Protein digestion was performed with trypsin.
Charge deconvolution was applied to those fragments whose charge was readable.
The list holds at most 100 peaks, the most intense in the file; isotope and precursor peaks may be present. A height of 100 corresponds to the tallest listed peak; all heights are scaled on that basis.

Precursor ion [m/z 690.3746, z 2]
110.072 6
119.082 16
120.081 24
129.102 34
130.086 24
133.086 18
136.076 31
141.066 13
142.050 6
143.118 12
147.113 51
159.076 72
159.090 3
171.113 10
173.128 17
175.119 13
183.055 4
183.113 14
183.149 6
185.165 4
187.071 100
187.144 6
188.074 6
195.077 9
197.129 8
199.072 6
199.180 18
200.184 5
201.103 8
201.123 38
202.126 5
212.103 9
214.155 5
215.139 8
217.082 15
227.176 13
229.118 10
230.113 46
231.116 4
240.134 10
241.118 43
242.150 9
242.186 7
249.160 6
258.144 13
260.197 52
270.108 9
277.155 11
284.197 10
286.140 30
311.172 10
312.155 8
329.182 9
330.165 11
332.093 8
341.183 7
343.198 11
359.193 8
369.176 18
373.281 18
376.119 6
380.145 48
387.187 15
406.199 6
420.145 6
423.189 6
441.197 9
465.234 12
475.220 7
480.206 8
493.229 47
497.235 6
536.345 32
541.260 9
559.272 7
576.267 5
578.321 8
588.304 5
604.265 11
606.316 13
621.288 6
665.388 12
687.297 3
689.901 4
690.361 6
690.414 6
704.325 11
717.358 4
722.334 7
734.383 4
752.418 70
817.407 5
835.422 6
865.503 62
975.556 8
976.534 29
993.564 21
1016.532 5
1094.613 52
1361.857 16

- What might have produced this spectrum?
  N[Deamidated]AVTQLSEYILK (prob. 0.99)

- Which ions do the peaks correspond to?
  187.071 b2, 159.076 a2, 752.418 y6, 865.503 y7, 1094.613 y9, 260.197 y2, 147.113 y1, 380.145 int SEY, 493.229 int LSEY, 230.113 int TQ, 201.123 int VT, 129.102 y1-H2O, 536.345 y4, 136.076 imm Y, 286.140 b3, 976.534 y8-NH3, 130.086 y1-NH3, 993.564 y8, 369.176 b4-H2O, 373.281 y3, 199.180 int IL-CO, 173.128 int VT-CO, 217.082 int SE, 387.187 b4, 183.113 int VT-H2O, 258.144 a3, 227.176 int IL, 665.388 y5, 143.118 int AV-CO, 343.198 int TQL, 277.155 int YI, 330.165 int LSE, 171.113 int AV, 311.172 int VTQ-H2O, 329.182 int VTQ, 212.103 int TQ-H2O, 242.150 int QL, 359.193 a4, 975.556 y8-H2O, 312.155 int LSE-H2O, 242.186 y2-H2O, 406.199 int EYI, 497.235 b5-H2O, 249.160 int YI-CO, 188.074 b2 13C, 199.072 int SE-H2O, 214.155 int QL-CO, 200.184 int IL-CO 13C, 202.126 int VT 13C, 231.116 int TQ 13C

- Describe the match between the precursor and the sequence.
  The error is +0.2 ppm relative to the theoretical m/z of 690.3745.

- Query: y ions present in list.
  y1, y2, y3, y4, y5, y6, y7, y8 and y9.

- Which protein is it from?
  Midasin (LOC118265815, A0A9R0DP61, Spodoptera frugiperda), residues 42 to 53.

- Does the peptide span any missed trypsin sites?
  The peptide contains none.